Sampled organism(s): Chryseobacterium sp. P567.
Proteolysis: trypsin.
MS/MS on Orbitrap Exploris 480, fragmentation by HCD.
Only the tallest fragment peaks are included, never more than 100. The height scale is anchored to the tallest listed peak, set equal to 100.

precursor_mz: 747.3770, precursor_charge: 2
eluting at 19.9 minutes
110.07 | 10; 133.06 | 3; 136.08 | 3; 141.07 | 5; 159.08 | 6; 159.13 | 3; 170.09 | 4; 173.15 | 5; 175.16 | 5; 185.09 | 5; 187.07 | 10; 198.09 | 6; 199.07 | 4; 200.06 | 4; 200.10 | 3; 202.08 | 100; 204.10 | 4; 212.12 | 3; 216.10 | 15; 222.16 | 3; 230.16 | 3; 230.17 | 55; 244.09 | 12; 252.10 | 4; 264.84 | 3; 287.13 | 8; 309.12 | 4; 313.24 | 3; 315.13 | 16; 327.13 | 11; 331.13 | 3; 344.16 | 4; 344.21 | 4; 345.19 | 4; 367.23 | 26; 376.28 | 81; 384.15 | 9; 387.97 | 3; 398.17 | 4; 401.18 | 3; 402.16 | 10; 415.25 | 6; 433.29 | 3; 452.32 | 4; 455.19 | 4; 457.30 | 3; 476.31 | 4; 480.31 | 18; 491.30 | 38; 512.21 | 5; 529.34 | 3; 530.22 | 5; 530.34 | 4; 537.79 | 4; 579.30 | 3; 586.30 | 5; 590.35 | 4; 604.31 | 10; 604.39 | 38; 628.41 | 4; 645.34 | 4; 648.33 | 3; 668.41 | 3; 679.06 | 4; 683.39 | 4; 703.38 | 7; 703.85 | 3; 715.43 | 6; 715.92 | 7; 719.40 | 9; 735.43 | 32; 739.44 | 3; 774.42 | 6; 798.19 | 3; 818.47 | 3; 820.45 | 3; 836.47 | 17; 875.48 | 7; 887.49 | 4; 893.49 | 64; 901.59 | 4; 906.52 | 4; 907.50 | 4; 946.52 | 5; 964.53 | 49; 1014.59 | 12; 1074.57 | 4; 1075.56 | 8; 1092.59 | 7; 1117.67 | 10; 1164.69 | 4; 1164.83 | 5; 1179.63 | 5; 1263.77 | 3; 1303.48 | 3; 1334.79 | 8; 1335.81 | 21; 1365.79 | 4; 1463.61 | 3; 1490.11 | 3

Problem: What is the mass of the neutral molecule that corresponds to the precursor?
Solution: 1492.739 Da, i.e. (m/z − 1.00728) × 2.

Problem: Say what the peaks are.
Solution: 376.28 = y1 +K[+229.1629] | 491.30 = y2 +D | 604.39 = y3 +L | 735.43 = y4 +M | 836.47 = y5 +T | 893.49 = y6 +G | 964.53 = y7 +A | 1092.59 = y8 +Q | 1179.63 = y9 +S | 187.07 = b2 +AD | 315.13 = b3 +Q | 402.16 = b4 +S | 530.22 = b5 +Q | 875.48 = y6-H2O | 946.52 = y7-H2O | 1075.56 = y8-NH3 | 537.79 = y8-H2O^2 | 645.34 = y10-H2O^2 | 384.15 = b4-H2O | 512.21 = b5-H2O | 159.08 = a2 | 287.13 = a3 | 198.09 = internal-QS-H2O | 200.10 = internal-QA | 216.10 = internal-QS | 244.09 = internal-DQ | 331.13 = internal-DQS | 344.16 = internal-QSQ | 230.17 = cleaved tag

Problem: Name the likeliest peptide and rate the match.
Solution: ADQSQAGTMLDK[+229.1629] 99%

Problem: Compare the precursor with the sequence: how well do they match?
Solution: Referenced to the computed m/z of 747.3770, the error is 0.0 ppm.

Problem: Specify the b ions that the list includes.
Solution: b2, b3, b4 and b5.